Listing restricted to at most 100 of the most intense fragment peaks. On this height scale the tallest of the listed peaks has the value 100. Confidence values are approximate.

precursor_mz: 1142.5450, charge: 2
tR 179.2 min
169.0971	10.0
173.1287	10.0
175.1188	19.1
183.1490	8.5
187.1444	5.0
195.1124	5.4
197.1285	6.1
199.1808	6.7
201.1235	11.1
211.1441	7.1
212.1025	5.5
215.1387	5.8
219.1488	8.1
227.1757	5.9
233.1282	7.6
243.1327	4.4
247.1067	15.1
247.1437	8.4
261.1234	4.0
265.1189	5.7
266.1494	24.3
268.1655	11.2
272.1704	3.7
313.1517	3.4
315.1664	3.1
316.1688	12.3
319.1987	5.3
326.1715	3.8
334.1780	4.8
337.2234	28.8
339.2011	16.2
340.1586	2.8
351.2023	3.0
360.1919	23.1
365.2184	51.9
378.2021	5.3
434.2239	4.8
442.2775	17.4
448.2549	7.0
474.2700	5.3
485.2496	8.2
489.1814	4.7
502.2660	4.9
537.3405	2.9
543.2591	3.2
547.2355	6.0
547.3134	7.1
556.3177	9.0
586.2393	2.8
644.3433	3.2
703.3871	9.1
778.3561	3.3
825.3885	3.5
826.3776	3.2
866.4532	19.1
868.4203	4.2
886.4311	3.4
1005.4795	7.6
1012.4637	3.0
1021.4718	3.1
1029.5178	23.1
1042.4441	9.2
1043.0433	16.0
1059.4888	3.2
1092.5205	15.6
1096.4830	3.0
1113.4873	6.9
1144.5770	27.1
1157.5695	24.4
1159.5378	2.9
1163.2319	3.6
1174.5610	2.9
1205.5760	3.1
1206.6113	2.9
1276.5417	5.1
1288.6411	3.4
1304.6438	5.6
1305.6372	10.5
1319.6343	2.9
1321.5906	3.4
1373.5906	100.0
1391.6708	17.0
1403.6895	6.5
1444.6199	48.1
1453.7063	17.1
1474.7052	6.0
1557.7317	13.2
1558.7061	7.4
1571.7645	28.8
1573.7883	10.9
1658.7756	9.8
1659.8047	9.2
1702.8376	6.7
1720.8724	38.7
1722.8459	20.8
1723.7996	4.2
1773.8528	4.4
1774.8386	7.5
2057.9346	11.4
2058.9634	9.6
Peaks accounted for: y1 +R at 175.12; y4 +PVA at 442.28; y5 +N at 556.32; y6 +F at 703.39; y7 +Y at 866.45; y8 +Y at 1029.52; y9 +Q at 1157.57; y10 +F at 1304.64; y11 +S at 1391.67; b2 +VF at 247.14; b3 +S at 334.18; y12-CH4SO at 1474.71; y13-CH4SO at 1571.76; b3-H2O at 316.17; a2 at 219.15
Potential peptides:
- VFSLDSPM(+15.99)SFQYYFNPVAR (very strong, 99%)
Modified residues: oxidation on M8; Formula: C107H150N24O30S; Explained intensity: 20%; Observed mass: 2283.075 Da; Order not shown by the fragments: V1-F2, L4-M8, P16-A18

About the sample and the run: Origin (species): Schistosoma mansoni. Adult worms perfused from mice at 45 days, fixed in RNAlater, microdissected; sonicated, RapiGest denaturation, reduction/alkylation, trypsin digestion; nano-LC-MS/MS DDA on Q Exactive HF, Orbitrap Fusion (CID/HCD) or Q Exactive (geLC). Experimental condition: material: male head; time: adult, 45 days after mouse infection; sex: male. Digestion: trypsin.